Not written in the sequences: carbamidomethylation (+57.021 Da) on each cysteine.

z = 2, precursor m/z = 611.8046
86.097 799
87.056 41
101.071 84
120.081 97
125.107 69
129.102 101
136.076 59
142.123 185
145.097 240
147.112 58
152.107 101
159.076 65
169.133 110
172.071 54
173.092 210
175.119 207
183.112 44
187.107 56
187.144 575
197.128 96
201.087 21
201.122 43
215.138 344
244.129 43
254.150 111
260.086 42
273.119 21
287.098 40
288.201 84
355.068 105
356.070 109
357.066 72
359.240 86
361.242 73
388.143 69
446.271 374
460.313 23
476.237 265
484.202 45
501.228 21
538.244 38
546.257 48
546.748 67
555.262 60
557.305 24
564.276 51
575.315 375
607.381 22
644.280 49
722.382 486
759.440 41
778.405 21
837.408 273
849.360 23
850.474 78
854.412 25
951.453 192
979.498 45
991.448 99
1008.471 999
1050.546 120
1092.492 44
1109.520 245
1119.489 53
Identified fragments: 175.119: y1, 288.201: y2, 359.240: y3, 446.271: y4, 575.315: y5, 722.382: y6, 837.408: y7, 951.453: y8, 1008.471: y9, 1109.520: y10, 555.262: y10++, 215.138: b2, 501.228: b5, 557.305: y5-H2O, 991.448: y9-NH3, 1092.492: y10-NH3, 546.257: y10-H2O++, 546.748: y10-NH3++, 197.128: b2-H2O, 254.150: b3-H2O, 484.202: b5-NH3, 187.144: a2, 159.076: internal TG, 172.071: internal GN, 273.119: internal TGN, 287.098: internal GND, 388.143: internal TGND, 86.097: immonium L/I, 87.056: immonium N, 120.081: immonium F
Interpretation: LTGNDFESAIR
Conf.: near certain, 99%
Calculated monoisotopic mass: 1221.5990 Da; Matched intensity: 69%; Residues the ladder does not order: none
Looks chimeric with: TAAENEFVTLK (2+, m/z 611.82): 147.112: y1, 173.092: b2, 244.129: b3, 361.242: y3, 460.313: y4, 607.381: y5, 1050.546: y9

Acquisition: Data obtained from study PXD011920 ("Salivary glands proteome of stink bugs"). Comparative proteomics of salivary glands from two phytophagous stink bugs, the invasive brown marmorated stink bug and the native southern green stink bug, to characterise salivary proteins potentially involved in plant-insect interactions. Salivary glands were dissected from mature females of each species and analysed by LC-MS/MS. Sample conditions: material: salivary glands (mature females); extract: soluble protein, trypsin digest. Digestion of the proteins employed trypsin. The mass spectrometer was Q Exactive Plus.